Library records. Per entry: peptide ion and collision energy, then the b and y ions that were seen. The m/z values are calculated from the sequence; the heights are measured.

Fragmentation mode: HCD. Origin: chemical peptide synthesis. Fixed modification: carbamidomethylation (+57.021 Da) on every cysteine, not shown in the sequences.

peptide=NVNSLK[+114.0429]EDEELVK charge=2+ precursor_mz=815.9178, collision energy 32
147.113 39 y1
214.119 80 b2
246.181 33 y2
328.162 27 b3
359.265 20 y3
415.194 21 b4
488.308 14 y4
528.278 6 b5
552.283 15 y8^2
608.825 16 y9^2
617.350 27 y5
652.341 22 y10^2
709.362 19 y11^2
732.377 41 y6
758.896 21 y12^2
770.416 5 b6
861.420 91 y7
1103.558 100 y8
1143.528 3 b9
1216.642 44 y9
1272.570 9 b10
1303.674 65 y10
1417.717 64 y11

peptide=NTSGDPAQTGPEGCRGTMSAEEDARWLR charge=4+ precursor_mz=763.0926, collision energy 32
175.119 6 y1
216.098 26 b2
351.214 25 y5^2
408.727 3 y6^2
473.249 4 y7^2
475.178 4 b5
632.293 3 y16^3
682.325 1 y11^2
707.658 6 y18^3
726.665 12 y19^3
760.348 20 y20^3
771.327 1 b8
803.034 13 y21^3
826.713 9 y22^3
859.064 100 y23^3
897.406 4 y24^3
916.414 14 y25^3
945.424 23 y26^3
947.936 3 y16^2

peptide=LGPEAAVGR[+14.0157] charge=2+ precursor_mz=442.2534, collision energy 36
171.113 5 b2
189.135 10 y1
246.156 12 y2
345.224 18 y3
357.201 27 y7^2
385.711 1 y8^2
416.262 43 y4
468.245 1 b5
487.299 100 y5
616.341 70 y6
713.394 13 y7
770.416 24 y8

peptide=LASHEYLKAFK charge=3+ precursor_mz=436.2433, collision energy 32
147.113 100 y1
185.128 30 b2
294.181 58 y2
365.218 49 y3
493.313 26 y4
507.274 6 b9^2
518.285 95 y8^2
538.262 9 b5
561.801 81 y9^2
580.809 7 b10^2
597.319 82 y10^2
606.397 17 y5
701.325 29 b6
769.461 55 y6
898.503 75 y7
1035.562 6 y8

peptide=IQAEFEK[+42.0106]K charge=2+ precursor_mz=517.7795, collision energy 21
147.113 3 y1
242.150 54 b2
313.187 10 b3
317.218 5 y2
442.230 4 b4
446.261 5 y3
461.237 15 y7^2
593.329 8 y4
722.372 12 y5
793.409 100 y6
921.468 8 y7

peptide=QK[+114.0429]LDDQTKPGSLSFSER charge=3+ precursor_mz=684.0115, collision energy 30
175.119 9 y1
371.204 3 b2
391.194 1 y3
484.288 2 b3
490.246 25 y9^2
538.262 3 y4
554.293 8 y10^2
599.315 5 b4
604.817 4 y11^2
625.294 13 y5
668.846 4 y12^2
714.342 3 b5
726.360 9 y13^2
738.378 5 y6
783.873 20 y14^2
825.410 9 y7
840.415 29 y15^2
882.432 14 y8
943.448 2 b7
961.484 6 y16^2
979.484 100 y9
1107.579 5 y10
1208.627 2 y11

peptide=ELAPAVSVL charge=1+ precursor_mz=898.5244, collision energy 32
231.170 13 y2
243.134 31 b2
314.171 24 b3
318.202 4 y3
411.224 48 b4
417.271 9 y4
482.261 76 b5
581.329 44 b6
585.361 100 y6
668.361 14 b7
767.430 8 b8

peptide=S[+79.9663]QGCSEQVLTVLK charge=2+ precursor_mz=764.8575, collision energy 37
147.113 69 y1
260.197 98 y2
296.064 14 b2
353.086 13 b3
359.265 41 y3
460.313 100 y4
573.397 77 y5
672.465 42 y6
800.524 30 y7
929.567 25 y8
1016.599 55 y9
1176.629 52 y10
1233.651 34 y11